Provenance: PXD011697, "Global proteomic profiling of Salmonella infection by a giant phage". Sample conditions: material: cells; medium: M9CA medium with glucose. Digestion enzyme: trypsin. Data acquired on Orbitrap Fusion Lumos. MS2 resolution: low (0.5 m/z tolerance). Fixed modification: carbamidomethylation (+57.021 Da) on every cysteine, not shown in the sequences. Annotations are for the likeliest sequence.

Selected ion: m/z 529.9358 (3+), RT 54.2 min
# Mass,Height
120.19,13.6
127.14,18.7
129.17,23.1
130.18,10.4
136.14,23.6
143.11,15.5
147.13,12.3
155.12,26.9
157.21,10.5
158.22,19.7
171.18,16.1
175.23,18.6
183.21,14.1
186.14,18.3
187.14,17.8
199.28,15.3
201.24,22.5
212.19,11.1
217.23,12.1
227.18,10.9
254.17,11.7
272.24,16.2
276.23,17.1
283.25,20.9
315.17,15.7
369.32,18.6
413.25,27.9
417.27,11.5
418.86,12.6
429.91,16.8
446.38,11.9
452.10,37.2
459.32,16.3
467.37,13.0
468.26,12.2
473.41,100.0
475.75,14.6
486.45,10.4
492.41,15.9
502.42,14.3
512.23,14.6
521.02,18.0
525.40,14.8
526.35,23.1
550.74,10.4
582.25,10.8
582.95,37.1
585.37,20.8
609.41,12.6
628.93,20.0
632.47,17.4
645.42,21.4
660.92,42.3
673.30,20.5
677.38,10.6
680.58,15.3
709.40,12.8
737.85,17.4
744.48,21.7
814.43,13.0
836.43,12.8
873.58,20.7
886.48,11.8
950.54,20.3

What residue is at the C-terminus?
Arginine, R.

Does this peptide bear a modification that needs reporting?
Yes, this peptide carries oxidation on M10.

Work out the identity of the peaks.
175.23 y1, 276.23 y2, 413.25 y3, 526.35 y4, 673.30 y5, 836.43 y6, 950.54 y7, 475.75 y7²⁺, 525.40 y8²⁺, 582.95 y9²⁺, 632.47 y10²⁺, 660.92 y11²⁺, 709.40 y12²⁺, 473.41 y12³⁺, 737.85 y13²⁺, 171.18 b2, 143.11 a2, 136.14 imm(Y)

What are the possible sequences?
LGPGVDVNYM(+15.99)LHTR
Assignment confidence: almost certain

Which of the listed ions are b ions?
b2.

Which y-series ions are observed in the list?
y1, y2, y3, y4, y5, y6, y7, y8, y9, y10, y11, y12 and y13.

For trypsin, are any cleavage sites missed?
There are none.

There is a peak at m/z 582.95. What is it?
The peak at m/z 582.95 is assigned to y9²⁺, which represents the last 9 residues (DVNYMLHTR), charge 2+.